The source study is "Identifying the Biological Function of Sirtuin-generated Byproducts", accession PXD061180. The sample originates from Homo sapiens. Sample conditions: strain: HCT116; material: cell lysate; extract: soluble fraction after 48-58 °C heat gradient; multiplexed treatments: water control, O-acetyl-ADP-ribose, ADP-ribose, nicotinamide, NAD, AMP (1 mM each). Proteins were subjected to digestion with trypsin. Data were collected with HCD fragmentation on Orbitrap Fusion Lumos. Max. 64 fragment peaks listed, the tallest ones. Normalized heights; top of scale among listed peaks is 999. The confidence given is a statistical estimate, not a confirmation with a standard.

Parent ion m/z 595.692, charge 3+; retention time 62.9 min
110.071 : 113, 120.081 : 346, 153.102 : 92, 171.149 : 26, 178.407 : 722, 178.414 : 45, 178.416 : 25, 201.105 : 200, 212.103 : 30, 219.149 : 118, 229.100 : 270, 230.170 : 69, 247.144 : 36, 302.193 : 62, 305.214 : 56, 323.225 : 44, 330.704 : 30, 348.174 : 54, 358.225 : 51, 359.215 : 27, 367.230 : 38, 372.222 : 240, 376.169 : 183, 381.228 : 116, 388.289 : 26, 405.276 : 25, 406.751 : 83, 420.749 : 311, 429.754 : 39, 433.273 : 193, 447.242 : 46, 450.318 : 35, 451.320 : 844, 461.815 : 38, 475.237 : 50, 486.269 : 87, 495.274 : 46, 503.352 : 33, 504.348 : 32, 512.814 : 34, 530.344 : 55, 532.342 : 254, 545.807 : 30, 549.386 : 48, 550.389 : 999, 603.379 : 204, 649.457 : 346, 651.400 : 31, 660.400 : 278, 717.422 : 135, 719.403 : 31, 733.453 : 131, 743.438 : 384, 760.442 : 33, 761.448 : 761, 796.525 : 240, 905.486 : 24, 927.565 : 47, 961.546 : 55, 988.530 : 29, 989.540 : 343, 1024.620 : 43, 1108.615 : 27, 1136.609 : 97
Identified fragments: 120.081 imm. F | 201.105 internal PM-CO | 219.149 internal FV-CO | 229.100 internal PM | 247.144 internal FV | 305.214 intact tag | 376.169 internal PMF | 405.276 a1 | 433.273 b1 | 451.320 y1 | 475.237 internal PMFV | 504.348 a2 | 512.814 y6^2+ | 532.342 b2 | 550.389 y2 | 603.379 b3 | 649.457 y3 | 660.400 b4 | 733.453 a5 | 743.438 b5-H2O | 761.448 b5 | 796.525 y4 | 927.565 y5 | 961.546 a7 | 989.540 b7 | 1024.620 y6 | 1108.615 a8 | 1136.609 b8
Sequences that fit:
1) [TMTpro]-QVAGTPMFVVK[TMTpro] [0.99]
Intensity explained: 69% | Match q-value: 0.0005 | Specificity: one end was not made by the enzyme | Order not fixed by the main ion series: none